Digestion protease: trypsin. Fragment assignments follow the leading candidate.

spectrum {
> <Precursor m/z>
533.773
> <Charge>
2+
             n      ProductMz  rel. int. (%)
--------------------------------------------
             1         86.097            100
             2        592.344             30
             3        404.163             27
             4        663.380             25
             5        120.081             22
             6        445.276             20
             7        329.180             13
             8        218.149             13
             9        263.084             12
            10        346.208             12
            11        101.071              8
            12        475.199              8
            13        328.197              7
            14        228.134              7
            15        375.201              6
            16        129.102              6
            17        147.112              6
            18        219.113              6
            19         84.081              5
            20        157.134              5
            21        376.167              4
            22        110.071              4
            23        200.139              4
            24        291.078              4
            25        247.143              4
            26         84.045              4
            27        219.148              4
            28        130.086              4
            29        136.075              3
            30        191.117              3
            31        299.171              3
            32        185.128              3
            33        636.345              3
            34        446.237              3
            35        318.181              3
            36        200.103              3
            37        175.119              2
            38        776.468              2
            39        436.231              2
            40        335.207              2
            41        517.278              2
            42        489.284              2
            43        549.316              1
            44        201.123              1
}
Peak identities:
| m/z | ion |
|---|---|
| 147.112 | y1 |
| 218.149 | y2 |
| 346.208 | y3 |
| 445.276 | y4 |
| 592.344 | y5 |
| 663.380 | y6 |
| 776.468 | y7 |
| 291.078 | b2 |
| 404.163 | b3 |
| 475.199 | b4 |
| 129.102 | y1-H2O |
| 130.086 | y1-NH3 |
| 200.139 | y2-H2O |
| 201.123 | y2-NH3 |
| 328.197 | y3-H2O |
| 329.180 | y3-NH3 |
| 263.084 | a2 |
| 376.167 | a3 |
| 157.134 | internal-LA-CO |
| 185.128 | internal-LA |
| 191.117 | internal-AF-CO |
| 200.103 | internal-QA |
| 219.113 | internal-AF |
| 219.148 | internal-FV-CO |
| 228.134 | internal-VQ |
| 247.143 | internal-FV |
| 299.171 | internal-VQA |
| 318.181 | internal-AFV |
| 375.201 | internal-FVQ |
| 446.237 | internal-AFVQ |
| 84.045 | immonium Q-NH3 |
| 84.081 | immonium K-NH3 |
| 86.097 | immonium L/I |
| 101.071 | immonium Q |
| 120.081 | immonium F |
Rank 1: C(+39.99)FLAFVQAK [0.75]
Observed mass: 1065.531 Da